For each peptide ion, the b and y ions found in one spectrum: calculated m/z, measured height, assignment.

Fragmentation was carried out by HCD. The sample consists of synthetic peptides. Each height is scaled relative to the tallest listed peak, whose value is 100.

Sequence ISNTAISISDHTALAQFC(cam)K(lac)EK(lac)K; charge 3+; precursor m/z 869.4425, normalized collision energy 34
- '347.229': 100 = y2+
- '147.113': 57 = y1+
- '201.123': 54 = b2+
- '676.388': 36 = y4+
- '476.271': 23 = y3+
- '418.713': 23 = y5++
- '315.166': 18 = b3+

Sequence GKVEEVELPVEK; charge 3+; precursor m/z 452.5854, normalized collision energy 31
- '472.277': 100 = y4+
- '236.642': 36 = y4++
- '714.403': 35 = y6+
- '543.277': 33 = b5+
- '276.155': 29 = y2+
- '585.361': 28 = y5+
- '147.113': 26 = y1+
- '375.224': 23 = y3+
- '771.388': 22 = b7+
- '642.346': 21 = b6+
- '414.235': 11 = b4+
- '186.124': 10 = b2+
- '285.192': 8 = b3+
- '884.472': 5 = b8+
- '407.239': 5 = y7++
- '813.472': 4 = y7+
- '491.266': 3 = b9++
- '605.322': 3 = b11++
- '536.282': 1 = y9++
- '585.816': 1 = y10++

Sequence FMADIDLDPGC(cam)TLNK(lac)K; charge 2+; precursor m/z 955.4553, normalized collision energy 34
- '279.116': 100 = b2+
- '465.180': 80 = b4+
- '461.272': 47 = y3+
- '675.404': 45 = y5+
- '347.229': 26 = y2+
- '147.113': 25 = y1+
- '350.153': 24 = b3+
- '574.356': 19 = y4+
- '693.291': 16 = b6+
- '892.456': 13 = y7+
- '578.264': 6 = b5+

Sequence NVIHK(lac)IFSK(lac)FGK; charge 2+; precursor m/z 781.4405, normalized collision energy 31
- '214.119': 100 = b2+
- '618.343': 68 = y9++
- '204.134': 50 = y2+
- '1098.619': 48 = y8+
- '147.113': 41 = y1+
- '1235.678': 39 = y9+
- '664.378': 37 = b5+
- '898.503': 36 = y7+
- '351.203': 33 = y3+
- '785.419': 31 = y6+
- '327.203': 26 = b3+
- '674.885': 24 = y10++
- '464.262': 21 = b4+
- '638.351': 20 = y5+
- '777.462': 16 = b6+
- '924.530': 15 = b7+
- '551.319': 8 = y4+
- '1011.562': 6 = b8+
- '679.877': 5 = b10++
- '724.419': 5 = y11++
- '1348.762': 4 = y10+
- '506.285': 4 = b8++
- '393.213': 4 = y6++
- '606.343': 4 = b9++
- '1415.768': 4 = b11+
- '1211.678': 2 = b9+

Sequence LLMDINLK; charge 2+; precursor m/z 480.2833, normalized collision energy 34
- '733.391': 100 = y6+
- '602.351': 36 = y5+
- '487.324': 32 = y4+
- '846.475': 26 = y7+
- '374.240': 26 = y3+
- '227.175': 25 = b2+
- '260.197': 20 = y2+
- '147.113': 14 = y1+

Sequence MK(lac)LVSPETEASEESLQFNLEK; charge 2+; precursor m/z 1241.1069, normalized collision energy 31
- '445.248': 100 = b3+
- '332.164': 90 = b2+
- '544.316': 21 = b4+
- '1850.865': 17 = y16+
- '631.348': 14 = b5+
- '650.351': 11 = y5+
- '978.525': 11 = y8+
- '1394.680': 10 = y12+
- '1523.722': 9 = y13+
- '1937.897': 8 = y17+
- '778.409': 8 = y6+
- '503.282': 7 = y4+
- '276.155': 6 = y2+
- '969.452': 6 = y17++
- '1323.643': 5 = y11+
- '891.493': 5 = y7+
- '1503.688': 4 = b13+
- '1107.568': 3 = y9+
- '389.239': 3 = y3+
- '1158.571': 3 = b10+
- '1624.770': 3 = y14+
- '147.113': 3 = y1+
- '857.444': 2 = b7+
- '1018.987': 1 = y18++
- '1753.813': 1 = y15+
- '1703.804': 1 = b15+
- '1103.533': 1 = b19++
- '958.491': 1 = b8+

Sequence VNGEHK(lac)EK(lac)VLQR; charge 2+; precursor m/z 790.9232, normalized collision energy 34
- '1044.605': 100 = y7+
- '844.489': 96 = y6+
- '175.119': 82 = y1+
- '591.336': 72 = y8++
- '715.446': 54 = y5+
- '1181.664': 48 = y8+
- '741.389': 44 = y11++
- '303.178': 30 = y2+
- '416.262': 30 = y3+
- '684.367': 29 = y10++
- '515.330': 28 = y4+
- '1165.585': 23 = b9+
- '537.242': 23 = b5+
- '1367.728': 22 = y10+
- '1066.516': 20 = b8+
- '214.119': 19 = b2+
- '737.358': 15 = b6+
- '271.140': 12 = b3+
- '866.400': 8 = b7+

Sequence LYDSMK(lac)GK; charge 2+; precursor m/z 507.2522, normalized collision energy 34
- '737.350': 100 = y6+
- '404.250': 43 = y3+
- '900.413': 40 = y7+
- '622.323': 33 = y5+
- '147.113': 16 = y1+
- '204.134': 15 = y2+
- '535.291': 12 = y4+
- '277.155': 10 = b2+
- '392.182': 3 = b3+
- '479.214': 2 = b4+
- '369.179': 1 = y6++

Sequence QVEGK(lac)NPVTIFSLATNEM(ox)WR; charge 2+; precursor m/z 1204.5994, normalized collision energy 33
- '175.119': 100 = y1+
- '414.198': 65 = b4+
- '1123.520': 58 = y9+
- '228.134': 39 = b2+
- '1270.589': 35 = y10+
- '357.177': 28 = b3+
- '1484.720': 25 = y12+
- '923.404': 23 = y7+

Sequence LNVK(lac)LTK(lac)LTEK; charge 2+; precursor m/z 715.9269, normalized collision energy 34
- '228.134': 100 = b2+
- '904.535': 97 = y7+
- '1104.651': 79 = y8+
- '791.451': 69 = y6+
- '1203.719': 36 = y9+
- '377.203': 25 = y3+
- '327.203': 21 = b3+
- '490.287': 21 = y4+
- '690.403': 20 = y5+
- '147.113': 19 = y1+
- '276.155': 10 = y2+
- '527.319': 9 = b4+
- '552.829': 7 = y8++
- '1317.762': 6 = y10+
- '602.363': 5 = y9++
- '640.403': 2 = b5+
- '371.229': 2 = b6++
- '396.229': 1 = y6++

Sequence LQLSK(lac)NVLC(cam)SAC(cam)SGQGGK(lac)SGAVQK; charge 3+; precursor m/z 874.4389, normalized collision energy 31
- '242.150': 100 = b2+
- '903.489': 92 = y9+
- '589.330': 85 = y6+
- '147.113': 60 = y1+
- '275.171': 54 = y2+
- '502.298': 49 = y5+
- '855.493': 39 = b7+
- '846.468': 37 = y8+
- '1175.601': 36 = y12+
- '374.240': 35 = y3+
- '756.425': 32 = b6+
- '1088.569': 30 = y11+
- '355.234': 19 = b3+
- '428.250': 18 = b7++
- '452.248': 18 = y9++
- '1031.548': 16 = y10+
- '968.578': 15 = b8+
- '642.382': 14 = b5+
- '484.792': 14 = b8++
- '442.266': 13 = b4+
- '445.277': 10 = y4+
- '789.446': 10 = y7+
- '888.424': 5 = b16++
- '827.370': 5 = y16++
- '588.304': 5 = y12++
- '544.788': 4 = y11++
- '883.912': 3 = y17++
- '395.227': 3 = y7++
- '138.089': 2 = y2++
- '1254.613': 2 = y23++
- '378.716': 1 = b6++
- '1493.701': 1 = y15+

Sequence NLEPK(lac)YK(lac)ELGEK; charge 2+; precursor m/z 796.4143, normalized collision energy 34
- '1235.652': 100 = y9+
- '618.330': 50 = y9++
- '228.134': 47 = b2+
- '938.483': 37 = y7+
- '357.177': 31 = b3+
- '775.420': 20 = y6+
- '409.208': 15 = b6++
- '1364.694': 14 = y10+
- '333.177': 14 = y3+
- '446.261': 14 = y4+
- '575.304': 13 = y5+
- '1138.599': 11 = y8+
- '147.113': 8 = y1+
- '569.803': 4 = y8++
- '276.155': 3 = y2+
- '454.230': 2 = b4+
- '817.409': 1 = b6+

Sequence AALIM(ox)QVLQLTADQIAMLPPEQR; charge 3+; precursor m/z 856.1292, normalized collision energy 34
- '626.326': 100 = y5+
- '941.487': 38 = y8+
- '870.450': 20 = y7+
- '739.410': 17 = y6+
- '743.412': 15 = b7+
- '856.496': 14 = b8+
- '529.273': 13 = y4+
- '175.119': 13 = y1+
- '984.555': 12 = b9+
- '256.166': 12 = b3+
- '303.178': 11 = y2+
- '313.666': 10 = y5++
- '1097.639': 8 = b10+
- '1054.571': 8 = y9+
- '369.250': 5 = b4+
- '1297.657': 3 = y11+
- '143.081': 3 = b2+
- '1182.630': 3 = y10+
- '644.344': 3 = b6+
- '855.946': 3 = y15++
- '516.285': 3 = b5+